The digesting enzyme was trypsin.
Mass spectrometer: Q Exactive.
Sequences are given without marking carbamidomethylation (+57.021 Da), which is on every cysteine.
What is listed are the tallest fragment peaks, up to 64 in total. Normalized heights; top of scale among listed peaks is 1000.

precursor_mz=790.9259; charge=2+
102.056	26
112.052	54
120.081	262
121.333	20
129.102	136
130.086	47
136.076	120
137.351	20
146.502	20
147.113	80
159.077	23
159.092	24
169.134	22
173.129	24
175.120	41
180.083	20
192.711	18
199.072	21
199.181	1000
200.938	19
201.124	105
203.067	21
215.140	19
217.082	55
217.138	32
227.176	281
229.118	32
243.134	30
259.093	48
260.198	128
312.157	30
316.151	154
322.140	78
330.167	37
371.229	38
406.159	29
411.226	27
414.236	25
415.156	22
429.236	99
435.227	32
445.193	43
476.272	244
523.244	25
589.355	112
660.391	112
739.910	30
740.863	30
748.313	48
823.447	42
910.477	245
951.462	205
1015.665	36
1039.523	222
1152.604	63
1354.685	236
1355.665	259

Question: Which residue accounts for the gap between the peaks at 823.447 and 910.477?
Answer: A difference of 87.030 is observed; it matches serine (S), residue mass 87.032.

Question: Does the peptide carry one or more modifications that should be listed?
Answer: No.

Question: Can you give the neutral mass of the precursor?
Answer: Subtract 1.00728 from the m/z and multiply the result by 2: 1579.837 Da.

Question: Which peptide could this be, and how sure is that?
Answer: IISDLESYALSELK
Confidence: almost certain, 99%

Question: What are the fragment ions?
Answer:
- y1, 147.113
- y2, 260.198
- y4, 476.272
- y5, 589.355
- y6, 660.391
- y7, 823.447
- y8, 910.477
- y9, 1039.523
- y10, 1152.604
- y12, 1354.685
- b2, 227.176
- b4, 429.236
- y1-H2O, 129.102
- y1-NH3, 130.086
- y3-H2O, 371.229
- b4-H2O, 411.226
- a2, 199.181
- IS-CO internal, 173.129
- ES-H2O internal, 199.072
- IS internal, 201.124
- SD internal, 203.067
- LE-CO internal, 215.140
- ES internal, 217.082
- DL internal, 229.118
- LE internal, 243.134
- LES-H2O internal, 312.157
- ISD internal, 316.151
- SYA internal, 322.140
- LES internal, 330.167
- SYAL internal, 435.227
- SDLE internal, 445.193
- imm(E), 102.056
- imm(Y), 136.076

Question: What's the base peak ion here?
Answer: Identity of m/z 199.181: a2 - the first 2 residues (II), charge 1+, minus CO.

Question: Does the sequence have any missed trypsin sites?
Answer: Zero missed sites.

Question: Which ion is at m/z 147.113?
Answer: The signal at m/z 147.113 corresponds to y1, namely the last residue (K), charge 1+.

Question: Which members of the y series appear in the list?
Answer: y1, y2, y4, y5, y6, y7, y8, y9, y10 and y12.